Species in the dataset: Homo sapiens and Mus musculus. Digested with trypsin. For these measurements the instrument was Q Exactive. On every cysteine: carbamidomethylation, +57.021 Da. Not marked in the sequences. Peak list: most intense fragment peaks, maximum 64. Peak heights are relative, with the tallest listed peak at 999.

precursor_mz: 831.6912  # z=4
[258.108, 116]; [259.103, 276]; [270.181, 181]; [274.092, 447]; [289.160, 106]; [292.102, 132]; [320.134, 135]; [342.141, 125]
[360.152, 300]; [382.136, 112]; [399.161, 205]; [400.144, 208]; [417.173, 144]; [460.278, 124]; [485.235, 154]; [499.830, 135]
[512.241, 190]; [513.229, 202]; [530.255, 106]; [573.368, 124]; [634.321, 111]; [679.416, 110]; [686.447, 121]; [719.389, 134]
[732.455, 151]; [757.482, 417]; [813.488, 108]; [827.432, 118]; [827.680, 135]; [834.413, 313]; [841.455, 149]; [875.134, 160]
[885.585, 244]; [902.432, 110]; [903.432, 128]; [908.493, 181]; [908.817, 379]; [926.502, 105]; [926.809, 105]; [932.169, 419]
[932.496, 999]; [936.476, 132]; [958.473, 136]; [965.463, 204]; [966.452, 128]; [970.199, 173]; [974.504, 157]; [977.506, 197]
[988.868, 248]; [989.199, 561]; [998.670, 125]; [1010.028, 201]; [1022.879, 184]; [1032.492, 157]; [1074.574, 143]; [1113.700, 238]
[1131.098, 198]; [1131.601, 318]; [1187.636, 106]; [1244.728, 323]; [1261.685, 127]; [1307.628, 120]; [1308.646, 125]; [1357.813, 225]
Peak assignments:
y4: 460.278
y5: 573.368
y6: 686.447
y7: 757.482
y8: 885.585
y9: 998.670
y9^2: 499.830
y10: 1113.700
y11: 1244.728
y12: 1357.813
y12^2: 679.416
y17^2: 974.504
y18^2: 1010.028
y20^2: 1131.098
y21^2: 1187.636
y24^3: 908.493
y25^3: 932.169
y27^3: 988.868
b3: 259.103
b4: 360.152
b5: 417.173
b6: 530.255
b4-H2O: 342.141
b5-H2O: 399.161
b5-NH3: 400.144
b6-H2O: 512.241
b6-NH3: 513.229
precursor-NH3^4: 827.432
precursor-NH3^4 M+1: 827.680
y25^3 M+1: 932.496
y27^3 M+1: 989.199
y20^2 M+1: 1131.601
Candidate peptides:
1. SGNTGIATTFINKACDESVLMDLKALLLEAK | 0.90
Mods: only the fixed ones
Molecular formula: C144H243N37O48S2
Precursor error: +6.1 ppm
Intensity explained: 59%
Bonds covered: 18 of 30
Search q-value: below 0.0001
Observed mass: 3322.736 Da
Order not shown by the fragments: S1-N3, T8-F10, N12-K13, C15-V19, L28-K31